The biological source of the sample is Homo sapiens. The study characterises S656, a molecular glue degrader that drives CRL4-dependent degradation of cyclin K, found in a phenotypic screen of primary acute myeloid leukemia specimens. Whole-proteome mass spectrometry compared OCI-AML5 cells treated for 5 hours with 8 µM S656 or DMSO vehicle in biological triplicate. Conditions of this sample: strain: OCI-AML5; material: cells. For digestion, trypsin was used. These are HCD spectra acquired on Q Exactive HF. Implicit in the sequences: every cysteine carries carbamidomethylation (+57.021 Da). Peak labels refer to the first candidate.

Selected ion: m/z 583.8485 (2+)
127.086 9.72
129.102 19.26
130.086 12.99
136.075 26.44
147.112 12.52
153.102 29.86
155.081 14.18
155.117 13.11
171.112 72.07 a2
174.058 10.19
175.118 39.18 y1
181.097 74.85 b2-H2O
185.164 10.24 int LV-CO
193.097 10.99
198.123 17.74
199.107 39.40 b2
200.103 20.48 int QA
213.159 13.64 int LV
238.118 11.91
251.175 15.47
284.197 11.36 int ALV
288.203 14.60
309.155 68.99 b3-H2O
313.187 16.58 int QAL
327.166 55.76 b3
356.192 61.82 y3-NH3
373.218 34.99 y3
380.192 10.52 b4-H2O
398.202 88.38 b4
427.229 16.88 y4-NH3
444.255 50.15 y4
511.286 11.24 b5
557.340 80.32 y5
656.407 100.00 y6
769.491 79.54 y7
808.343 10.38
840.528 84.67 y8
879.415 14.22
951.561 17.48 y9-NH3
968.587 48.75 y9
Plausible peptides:
  (+26)-ATQALVLAPTR (confidence 0.90)
Calculated mass: 1165.6819 Da
Precursor mass error: +0.5 ppm
Share of listed intensity explained: 82%
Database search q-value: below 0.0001
Species: Homo sapiens
Neutral mass: 1165.682 Da
Order not fixed by the main ion series: A1-T2, P9-T10